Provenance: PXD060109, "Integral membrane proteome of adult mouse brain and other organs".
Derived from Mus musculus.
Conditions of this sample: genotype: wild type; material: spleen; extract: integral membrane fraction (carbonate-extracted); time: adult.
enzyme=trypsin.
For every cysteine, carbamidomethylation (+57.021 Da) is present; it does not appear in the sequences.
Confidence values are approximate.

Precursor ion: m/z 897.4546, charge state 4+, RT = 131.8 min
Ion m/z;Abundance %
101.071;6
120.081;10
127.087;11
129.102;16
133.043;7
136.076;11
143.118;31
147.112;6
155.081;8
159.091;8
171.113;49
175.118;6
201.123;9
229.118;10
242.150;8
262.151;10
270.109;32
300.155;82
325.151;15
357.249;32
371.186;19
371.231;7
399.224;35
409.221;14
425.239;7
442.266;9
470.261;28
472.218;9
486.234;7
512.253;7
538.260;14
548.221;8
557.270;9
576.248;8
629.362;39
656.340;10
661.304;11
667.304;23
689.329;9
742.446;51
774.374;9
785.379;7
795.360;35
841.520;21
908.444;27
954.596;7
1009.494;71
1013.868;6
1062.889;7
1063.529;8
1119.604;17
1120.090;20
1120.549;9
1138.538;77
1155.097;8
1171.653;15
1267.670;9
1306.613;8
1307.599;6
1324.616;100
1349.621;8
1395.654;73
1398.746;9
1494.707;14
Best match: GPDMFLLSECKAPEENEKINLGCLVIGSQPLK (90%)
Elemental formula: C156H256N40O50S3
Calculated monoisotopic mass: 3585.7881 Da
Precursor error: +0.3 ppm
Bond coverage: 15 of 31
From protein: Immunoglobulin heavy constant delta (Ighd, A0A0A6YW14)
Position in protein: 5-36
Protein's organism: Mus musculus
Measured neutral mass: 3585.789 Da
Residues the ladder does not order: G1-P2, S8-K11, P13-L21, G22-C23, G27-Q29, P30-L31
Matched peaks: {"742.446": "y7", "629.362": "y6", "270.109": "b3", "357.249": "y3", "841.520": "y8", "1119.604": "y20^2", "129.102": "y1-H2O", "1171.653": "y11", "661.304": "b6", "127.087": "a2", "120.081": "F immonium", "774.374": "b7", "1155.097": "y21^2", "548.221": "b5", "1349.621": "b12", "155.081": "b2", "133.043": "C(cam) immonium", "954.596": "y9", "1062.889": "y28^3", "371.231": "EKI internal", "1013.868": "y27^3", "147.112": "y1", "101.071": "Q immonium"}